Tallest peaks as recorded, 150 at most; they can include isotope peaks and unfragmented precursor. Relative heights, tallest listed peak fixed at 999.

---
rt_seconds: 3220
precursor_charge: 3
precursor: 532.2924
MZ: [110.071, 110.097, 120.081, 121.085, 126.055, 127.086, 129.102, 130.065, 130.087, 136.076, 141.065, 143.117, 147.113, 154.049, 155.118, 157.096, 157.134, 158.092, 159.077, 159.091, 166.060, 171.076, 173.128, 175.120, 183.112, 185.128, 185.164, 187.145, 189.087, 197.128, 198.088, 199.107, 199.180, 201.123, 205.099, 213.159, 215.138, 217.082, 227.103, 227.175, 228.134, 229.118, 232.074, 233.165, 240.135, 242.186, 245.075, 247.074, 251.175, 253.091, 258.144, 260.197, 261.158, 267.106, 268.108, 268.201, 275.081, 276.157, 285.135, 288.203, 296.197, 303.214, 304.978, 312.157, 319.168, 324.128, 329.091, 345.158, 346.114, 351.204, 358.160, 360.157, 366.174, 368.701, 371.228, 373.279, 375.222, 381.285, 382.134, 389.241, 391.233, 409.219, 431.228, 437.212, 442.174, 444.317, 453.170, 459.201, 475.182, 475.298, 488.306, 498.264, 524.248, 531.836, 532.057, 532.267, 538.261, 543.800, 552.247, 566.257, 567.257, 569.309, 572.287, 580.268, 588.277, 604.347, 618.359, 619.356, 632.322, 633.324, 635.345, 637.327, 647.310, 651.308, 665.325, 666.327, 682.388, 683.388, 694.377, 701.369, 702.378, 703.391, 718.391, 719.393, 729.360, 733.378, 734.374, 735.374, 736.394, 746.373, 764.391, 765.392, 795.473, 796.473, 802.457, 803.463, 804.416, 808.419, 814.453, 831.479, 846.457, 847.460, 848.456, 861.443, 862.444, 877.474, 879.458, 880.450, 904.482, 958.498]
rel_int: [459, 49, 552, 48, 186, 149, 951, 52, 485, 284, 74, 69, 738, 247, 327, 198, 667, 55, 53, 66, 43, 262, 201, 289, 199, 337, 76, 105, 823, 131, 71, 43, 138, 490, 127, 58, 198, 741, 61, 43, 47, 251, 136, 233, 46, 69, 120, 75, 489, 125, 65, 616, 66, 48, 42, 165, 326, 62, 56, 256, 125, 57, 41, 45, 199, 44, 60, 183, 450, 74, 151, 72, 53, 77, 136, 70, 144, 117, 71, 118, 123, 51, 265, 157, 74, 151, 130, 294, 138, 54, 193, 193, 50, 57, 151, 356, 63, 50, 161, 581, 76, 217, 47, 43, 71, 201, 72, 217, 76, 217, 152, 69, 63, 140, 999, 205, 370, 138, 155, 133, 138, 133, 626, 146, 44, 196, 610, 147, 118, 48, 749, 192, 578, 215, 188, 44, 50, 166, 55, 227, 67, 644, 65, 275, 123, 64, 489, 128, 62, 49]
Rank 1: LADHEVVINC[Carbamidomethyl]AILK, probability 99%
PTMs: carbamidomethylation on C10
Elemental formula: C70H119N19O21S
Matched intensity: 35%
Neutral mass: 1593.855 Da
Residues the ladder does not order: L1-A2, D3-H4
Interpreted peaks: 110.071: imm(H) | 129.102: y1-H2O | 130.087: y1-NH3 | 147.113: y1 | 157.134: a2 | 185.128: b2 | 187.145: y3++ | 242.186: y2-H2O | 260.197: y2 | 324.128: internal-ADH | 345.158: internal-C[Carbamidomethyl]AI | 366.174: internal-HEV | 373.279: y3 | 382.134: internal-DHE | 409.219: a4 | 437.212: b4 | 444.317: y4 | 453.170: internal-ADHE | 459.201: internal-INC[Carbamidomethyl]A | 538.261: a5 | 566.257: b5 | 567.257: b5 iso1 | 604.347: y5 | 637.327: a6 | 647.310: b6-H2O | 665.325: b6 | 666.327: b6 iso1 | 701.369: y6-NH3 | 718.391: y6 | 719.393: y6 iso1 | 736.394: a7 | 746.373: b7-H2O | 764.391: b7 | 765.392: b7 iso1 | 814.453: y7-NH3 | 831.479: y7 | 877.474: b8

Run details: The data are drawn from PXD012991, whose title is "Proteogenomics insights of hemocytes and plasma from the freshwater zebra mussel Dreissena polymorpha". The biological source of the sample is Dreissena polymorpha. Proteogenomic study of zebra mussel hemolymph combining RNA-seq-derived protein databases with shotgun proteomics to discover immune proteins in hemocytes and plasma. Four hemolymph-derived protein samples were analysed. Digestion protease: trypsin. Run on Q Exactive.